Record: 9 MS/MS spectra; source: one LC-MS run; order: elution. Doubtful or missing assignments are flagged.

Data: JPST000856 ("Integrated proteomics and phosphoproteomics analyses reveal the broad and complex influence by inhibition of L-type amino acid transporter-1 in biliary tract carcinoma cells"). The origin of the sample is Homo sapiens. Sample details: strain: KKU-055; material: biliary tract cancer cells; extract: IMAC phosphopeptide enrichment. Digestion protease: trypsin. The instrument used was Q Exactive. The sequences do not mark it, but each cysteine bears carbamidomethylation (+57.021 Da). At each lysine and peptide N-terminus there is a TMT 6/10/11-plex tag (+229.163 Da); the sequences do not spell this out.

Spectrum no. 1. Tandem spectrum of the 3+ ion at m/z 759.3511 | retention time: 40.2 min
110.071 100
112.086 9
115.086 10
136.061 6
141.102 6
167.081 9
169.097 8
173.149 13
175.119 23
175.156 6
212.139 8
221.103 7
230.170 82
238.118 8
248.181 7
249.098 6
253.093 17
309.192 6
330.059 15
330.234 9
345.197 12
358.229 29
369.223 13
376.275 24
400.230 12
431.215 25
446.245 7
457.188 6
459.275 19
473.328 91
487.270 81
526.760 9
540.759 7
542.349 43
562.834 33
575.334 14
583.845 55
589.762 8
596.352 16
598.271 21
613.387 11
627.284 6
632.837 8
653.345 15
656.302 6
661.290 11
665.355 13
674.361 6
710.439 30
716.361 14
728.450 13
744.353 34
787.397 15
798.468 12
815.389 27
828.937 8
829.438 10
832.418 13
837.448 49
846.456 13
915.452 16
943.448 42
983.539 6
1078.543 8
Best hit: QEPCAQHN(+0.98)GS(+79.97)EPASPK
Estimated confidence: fairly high, 85%
PTMs: deamidation on N8 and phosphorylation on S10
Calculated monoisotopic mass: 2275.0346 Da
Explained intensity: 61%
Bonds covered: 10 of 15
Precursor neutral mass: 2275.031 Da
Order not fixed by the main ion series: P3-C4, G9-E11, P12-S14
Peak identities: {"376.275": "y1", "473.328": "y2", "728.450": "y5", "358.229": "b1", "487.270": "b2", "744.353": "b4", "815.389": "b5", "943.448": "b6", "540.759": "b7++", "598.271": "b8++", "542.349": "y3-H2O", "613.387": "y4-H2O", "710.439": "y5-H2O", "983.539": "y8-H3PO4", "589.762": "b8-NH3++", "661.290": "b10-H3PO4++", "330.234": "a1", "459.275": "a2", "716.361": "a4", "787.397": "a5", "915.452": "a6", "141.102": "int. PA-CO", "169.097": "int. PA", "253.093": "int. HN(+0.98)", "457.188": "int. PCAQ", "110.071": "immonium H", "230.170": "tag ion"}

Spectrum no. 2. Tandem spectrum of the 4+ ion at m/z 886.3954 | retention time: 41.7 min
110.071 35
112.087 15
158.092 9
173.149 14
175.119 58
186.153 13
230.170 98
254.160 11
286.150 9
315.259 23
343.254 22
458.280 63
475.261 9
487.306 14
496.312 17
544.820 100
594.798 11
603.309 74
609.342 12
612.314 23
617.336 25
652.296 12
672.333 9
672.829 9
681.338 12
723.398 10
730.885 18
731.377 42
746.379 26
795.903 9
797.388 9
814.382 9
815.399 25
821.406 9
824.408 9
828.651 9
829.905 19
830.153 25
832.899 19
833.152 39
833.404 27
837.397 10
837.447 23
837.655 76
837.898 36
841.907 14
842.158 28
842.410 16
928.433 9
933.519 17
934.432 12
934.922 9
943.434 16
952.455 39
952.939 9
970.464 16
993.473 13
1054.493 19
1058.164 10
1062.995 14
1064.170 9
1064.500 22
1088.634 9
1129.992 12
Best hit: IDASKN(+0.98)EEDEGHS(+79.97)NSS(+79.97)PRHSEAATAQR
Estimated confidence: fairly high, 90%
PTMs: deamidation on N6, phosphorylation on S13 and phosphorylation on S16
Calculated monoisotopic mass: 3541.5514 Da
Explained intensity: 56%
Bonds covered: 15 of 26
Precursor neutral mass: 3541.552 Da
Order not fixed by the main ion series: A3-K5, E8-D9, H12-S16, P17-R18, T24-Q26
Peak identities: {"175.119": "y1", "475.261": "y4", "617.336": "y6", "746.379": "y7", "833.404": "y8", "970.464": "y9", "612.314": "y11++", "343.254": "b1", "458.280": "b2", "487.306": "b5++", "1088.634": "b6", "544.820": "b6++", "609.342": "b7++", "731.377": "b9++", "795.903": "b10++", "824.408": "b11++", "158.092": "y1-NH3", "286.150": "y2-NH3", "815.399": "y8-H2O", "952.455": "y9-H2O", "603.309": "y11-H2O++", "315.259": "a1", "254.160": "int. PR", "110.071": "immonium H", "112.087": "immonium R-NH3", "230.170": "tag ion"}

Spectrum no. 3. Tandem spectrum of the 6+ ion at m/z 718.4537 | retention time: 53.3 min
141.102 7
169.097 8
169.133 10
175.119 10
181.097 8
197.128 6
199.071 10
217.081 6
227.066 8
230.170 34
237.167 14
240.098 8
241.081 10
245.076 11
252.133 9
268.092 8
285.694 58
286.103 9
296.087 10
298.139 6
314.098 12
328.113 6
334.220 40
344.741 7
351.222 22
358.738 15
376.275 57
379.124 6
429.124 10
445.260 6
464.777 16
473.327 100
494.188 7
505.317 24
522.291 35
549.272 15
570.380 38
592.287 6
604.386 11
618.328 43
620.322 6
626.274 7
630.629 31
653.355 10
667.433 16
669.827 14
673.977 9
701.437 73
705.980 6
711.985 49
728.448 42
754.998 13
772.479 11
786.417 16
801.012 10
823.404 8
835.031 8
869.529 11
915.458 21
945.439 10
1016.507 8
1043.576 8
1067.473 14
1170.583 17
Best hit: KEPDDSRDEDEDEDES(+79.97)S(+79.97)EEDS(+79.97)EDEEPPPK
Estimated confidence: medium, 75%
Precursor neutral mass: 4304.679 Da
Peak identities: {"376.275": "y1", "473.327": "y2", "237.167": "y2++", "570.380": "y3", "285.694": "y3++", "667.433": "y4", "334.220": "y4++", "358.738": "b2++", "464.777": "b4++", "1043.576": "b5", "522.291": "b5++", "823.404": "b10++", "549.272": "b10+++", "592.287": "b11+++", "945.439": "b12++", "630.629": "b12+++", "1067.473": "b14++", "711.985": "b14+++", "754.998": "b15+++", "217.081": "int. DE-CO", "227.066": "int. DE-H2O", "245.076": "int. DE", "328.113": "int. PDD", "230.170": "tag ion"}

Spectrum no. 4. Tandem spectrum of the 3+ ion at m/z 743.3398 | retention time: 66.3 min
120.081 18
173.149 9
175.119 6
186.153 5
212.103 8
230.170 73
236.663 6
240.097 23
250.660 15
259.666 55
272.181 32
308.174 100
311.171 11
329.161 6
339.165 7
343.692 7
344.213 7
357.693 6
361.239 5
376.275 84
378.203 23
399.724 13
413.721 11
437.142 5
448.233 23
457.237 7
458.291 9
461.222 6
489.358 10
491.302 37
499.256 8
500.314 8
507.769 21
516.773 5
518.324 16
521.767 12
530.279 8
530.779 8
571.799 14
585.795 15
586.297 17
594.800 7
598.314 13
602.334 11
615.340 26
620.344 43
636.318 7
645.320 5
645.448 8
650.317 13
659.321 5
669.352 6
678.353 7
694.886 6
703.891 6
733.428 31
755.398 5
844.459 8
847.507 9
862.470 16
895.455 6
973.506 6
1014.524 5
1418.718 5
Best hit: NRN(+0.98)AS(+79.97)AS(+79.97)FQELEDK
Estimated confidence: fairly high, 90%
PTMs: deamidation on N3, phosphorylation on S5 and phosphorylation on S7
Calculated monoisotopic mass: 2226.9965 Da
Explained intensity: 54%
Bonds covered: 9 of 13
Precursor neutral mass: 2226.998 Da
Order not fixed by the main ion series: S5-Q9
Peak identities: {"376.275": "y1", "491.302": "y2", "620.344": "y3", "733.428": "y4", "862.470": "y5", "344.213": "b1", "500.314": "b2", "250.660": "b2++", "615.340": "b3", "308.174": "b3++", "343.692": "b4++", "602.334": "y3-H2O", "844.459": "y5-H2O", "973.506": "y6-NH3", "598.314": "b3-NH3", "669.352": "b4-NH3", "755.398": "b5-H3PO4", "378.203": "b5-H3PO4++", "413.721": "b6-H3PO4++", "120.081": "immonium F", "230.170": "tag ion"}

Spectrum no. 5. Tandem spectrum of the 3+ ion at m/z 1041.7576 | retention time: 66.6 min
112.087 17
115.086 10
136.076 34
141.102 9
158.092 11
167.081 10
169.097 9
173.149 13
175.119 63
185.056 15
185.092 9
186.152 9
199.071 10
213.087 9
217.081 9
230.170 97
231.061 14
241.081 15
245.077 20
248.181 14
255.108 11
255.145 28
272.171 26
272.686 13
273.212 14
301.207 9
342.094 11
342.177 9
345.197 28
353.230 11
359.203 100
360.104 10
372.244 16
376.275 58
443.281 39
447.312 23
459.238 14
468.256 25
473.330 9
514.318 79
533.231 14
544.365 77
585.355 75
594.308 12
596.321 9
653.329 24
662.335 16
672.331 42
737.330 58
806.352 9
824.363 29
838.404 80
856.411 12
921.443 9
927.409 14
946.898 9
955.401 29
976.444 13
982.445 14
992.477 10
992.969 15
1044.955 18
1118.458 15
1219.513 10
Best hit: DNYDSMYTASENDRLT(+79.97)PS(+79.97)PTDSPR isolated at M+2
Estimated confidence: very low, 35%
Other candidates: DNYDSMYTAS(+79.97)ENDRLTPS(+79.97)PTDSPR isolated at M+2 - very low, 25%; DNYDSMYTAS(+79.97)EN(+0.98)DRLT(+79.97)PSPTDSPR isolated at M+1 - very low, 20%; DNYDSMYTAS(+79.97)ENDRLT(+79.97)PSPTDSPR isolated at M+2 - very low, 15%
Precursor neutral mass: 3122.251 Da (M+2 peak)
Peak identities, taking the likeliest candidate: {"175.119": "y1", "272.171": "y2", "359.203": "y3", "672.331": "y6", "345.197": "b1", "459.238": "b2", "737.330": "b4", "824.363": "b5", "955.401": "b6", "1118.458": "b7", "1219.513": "b8", "158.092": "y1-NH3", "255.145": "y2-NH3", "342.177": "y3-NH3", "838.404": "y8-H3PO4", "806.352": "b5-H2O", "594.308": "a3", "927.409": "a6", "112.087": "immonium R-NH3", "136.076": "immonium Y", "230.170": "tag ion"}

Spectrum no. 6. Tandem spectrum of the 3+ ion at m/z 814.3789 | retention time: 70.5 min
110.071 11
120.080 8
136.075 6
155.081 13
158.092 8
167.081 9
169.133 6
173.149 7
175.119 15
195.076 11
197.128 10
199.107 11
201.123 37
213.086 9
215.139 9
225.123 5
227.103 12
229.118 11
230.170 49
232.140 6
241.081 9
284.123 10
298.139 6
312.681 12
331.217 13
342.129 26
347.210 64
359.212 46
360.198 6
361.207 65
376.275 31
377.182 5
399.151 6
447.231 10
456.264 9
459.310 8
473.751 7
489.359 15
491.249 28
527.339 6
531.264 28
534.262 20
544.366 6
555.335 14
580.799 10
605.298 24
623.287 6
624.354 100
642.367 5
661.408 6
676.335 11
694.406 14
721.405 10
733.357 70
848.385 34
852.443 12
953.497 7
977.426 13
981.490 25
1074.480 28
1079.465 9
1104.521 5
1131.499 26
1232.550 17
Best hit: EPVS(+79.97)PM(+15.99)ELTGPEDGAASSGAGR isolated at M+1
Estimated confidence: fairly high, 95%
PTMs: phosphorylation on S4 and oxidation on M6
Calculated monoisotopic mass: 2439.0828 Da
Explained intensity: 56%
Bonds covered: 16 of 21
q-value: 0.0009
Precursor neutral mass: 2440.115 Da (M+1 peak)
Order not fixed by the main ion series: S4-L8, G19-A20
Peak identities: {"175.119": "y1", "232.140": "y2", "360.198": "y4", "447.231": "y5", "534.262": "y6", "605.298": "y7", "676.335": "y8", "733.357": "y9", "848.385": "y10", "977.426": "y11", "1074.480": "y12", "1131.499": "y13", "1232.550": "y14", "359.212": "b1", "456.264": "b2", "555.335": "b3", "158.092": "y1-NH3", "624.354": "b4-H3PO4", "721.405": "b5-H3PO4", "331.217": "a1", "527.339": "a3", "155.081": "int. GP", "169.133": "int. PV-CO", "197.128": "int. PV", "199.107": "int. PE-CO", "215.139": "int. LT", "227.103": "int. PE", "284.123": "int. GPE", "342.129": "int. PED", "399.151": "int. GPED", "230.170": "tag ion"}

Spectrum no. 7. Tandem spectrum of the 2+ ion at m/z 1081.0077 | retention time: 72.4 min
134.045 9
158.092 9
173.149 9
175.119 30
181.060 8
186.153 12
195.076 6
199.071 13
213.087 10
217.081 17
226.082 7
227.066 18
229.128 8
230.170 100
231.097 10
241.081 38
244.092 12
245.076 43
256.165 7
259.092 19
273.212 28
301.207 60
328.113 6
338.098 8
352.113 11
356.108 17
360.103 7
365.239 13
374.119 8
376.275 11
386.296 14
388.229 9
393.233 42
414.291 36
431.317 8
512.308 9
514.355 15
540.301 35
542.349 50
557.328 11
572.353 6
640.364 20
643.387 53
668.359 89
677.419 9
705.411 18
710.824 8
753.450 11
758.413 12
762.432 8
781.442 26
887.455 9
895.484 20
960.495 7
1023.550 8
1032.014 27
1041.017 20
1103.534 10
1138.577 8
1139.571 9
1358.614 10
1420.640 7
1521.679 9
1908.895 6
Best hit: ALQYGS(+79.97)ESEEDAALAAAR
Estimated confidence: fairly high, 95%
PTMs: phosphorylation on S6
Calculated monoisotopic mass: 2159.9939 Da
Explained intensity: 48%
Bonds covered: 12 of 17
Precursor neutral mass: 2160.001 Da
Termini: one end was not made by the enzyme
Order not fixed by the main ion series: S6-E7, S8-E9, A13-L14
Peak identities: {"175.119": "y1", "388.229": "y4", "572.353": "y6", "643.387": "y7", "758.413": "y8", "887.455": "y9", "1103.534": "y11", "301.207": "b1", "414.291": "b2", "542.349": "b3", "705.411": "b4", "762.432": "b5", "158.092": "y1-NH3", "229.128": "y2-NH3", "1358.614": "y14-H3PO4", "1521.679": "y15-H3PO4", "960.495": "b7-H3PO4", "1420.640": "b11-H3PO4", "273.212": "a1", "386.296": "a2", "514.355": "a3", "677.419": "a4", "1032.014": "precursor-H3PO4++", "256.165": "int. AAL", "356.108": "int. EED-H2O", "374.119": "int. EED", "230.170": "tag ion"}

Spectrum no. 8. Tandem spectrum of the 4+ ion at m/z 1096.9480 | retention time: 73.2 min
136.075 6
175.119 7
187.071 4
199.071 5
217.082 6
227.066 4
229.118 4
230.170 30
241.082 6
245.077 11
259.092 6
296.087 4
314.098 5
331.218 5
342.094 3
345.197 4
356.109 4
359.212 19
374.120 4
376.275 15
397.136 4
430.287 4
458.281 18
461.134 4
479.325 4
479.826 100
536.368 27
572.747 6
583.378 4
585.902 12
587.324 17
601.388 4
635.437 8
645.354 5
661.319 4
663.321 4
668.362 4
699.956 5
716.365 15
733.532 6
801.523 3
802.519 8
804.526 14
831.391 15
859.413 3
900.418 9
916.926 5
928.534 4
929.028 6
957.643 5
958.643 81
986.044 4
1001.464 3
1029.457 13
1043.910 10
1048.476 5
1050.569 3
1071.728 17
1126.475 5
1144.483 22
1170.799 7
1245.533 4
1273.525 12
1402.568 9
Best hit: EVEEDS(+79.97)EDEEM(+15.99)S(+79.97)EDEEDDS(+79.97)SGEEVVIPQKK
Estimated confidence: low, 60%
Other candidates: EVEEDS(+79.97)EDEEM(+15.99)S(+79.97)EDEEDDSS(+79.97)GEEVVIPQKK - very low, 35%
The site of the modification is ambiguous.
Precursor neutral mass: 4383.763 Da
Peak identities, taking the likeliest candidate: {"376.275": "y1", "733.532": "y2", "958.643": "y4", "479.826": "y4++", "1071.728": "y5", "536.368": "y5++", "1170.799": "y6", "585.902": "y6++", "635.437": "y7++", "699.956": "y8++", "359.212": "b1", "458.281": "b2", "587.324": "b3", "716.365": "b4", "831.391": "b5", "928.534": "y13-H3PO4++", "986.044": "y14-H3PO4++", "1050.569": "y15-H3PO4++", "900.418": "b6-H3PO4", "1029.457": "b7-H3PO4", "1144.483": "b8-H3PO4", "1273.525": "b9-H3PO4", "1402.568": "b10-H3PO4", "331.218": "a1", "430.287": "a2", "187.071": "int. GE", "217.082": "int. ED-CO", "227.066": "int. ED-H2O", "229.118": "int. VE", "241.082": "int. EE-H2O", "245.077": "int. ED", "259.092": "int. EE", "356.109": "int. EED-H2O", "374.120": "int. EED", "583.378": "int. PQK", "230.170": "tag ion", "929.028": "y13-H3PO4++ isotope"}

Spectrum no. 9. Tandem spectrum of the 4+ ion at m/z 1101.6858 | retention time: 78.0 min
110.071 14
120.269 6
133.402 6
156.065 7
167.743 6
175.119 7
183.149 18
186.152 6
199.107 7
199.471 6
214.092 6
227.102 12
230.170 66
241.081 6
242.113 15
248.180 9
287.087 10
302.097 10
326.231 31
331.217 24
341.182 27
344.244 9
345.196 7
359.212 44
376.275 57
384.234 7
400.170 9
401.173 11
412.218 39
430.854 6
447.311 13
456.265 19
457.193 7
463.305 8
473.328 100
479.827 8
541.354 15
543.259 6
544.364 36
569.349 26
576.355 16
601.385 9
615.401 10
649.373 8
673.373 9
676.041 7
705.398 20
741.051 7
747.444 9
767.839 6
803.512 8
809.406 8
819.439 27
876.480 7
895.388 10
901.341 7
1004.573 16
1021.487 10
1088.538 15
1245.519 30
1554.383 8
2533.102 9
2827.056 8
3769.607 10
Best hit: EPIPEEQEMDFRPVDEGEECS(+79.97)DS(+79.97)EGS(+79.97)HNEEAK
Estimated confidence: medium, 70%
Precursor neutral mass: 4402.714 Da
Peak identities: {"376.275": "y1", "447.311": "y2", "576.355": "y3", "705.398": "y4", "819.439": "y5", "359.212": "b1", "456.265": "b2", "569.349": "b3", "1021.487": "b15++", "331.217": "a1", "541.354": "a3", "302.097": "int. DEG", "110.071": "immonium H", "230.170": "tag ion"}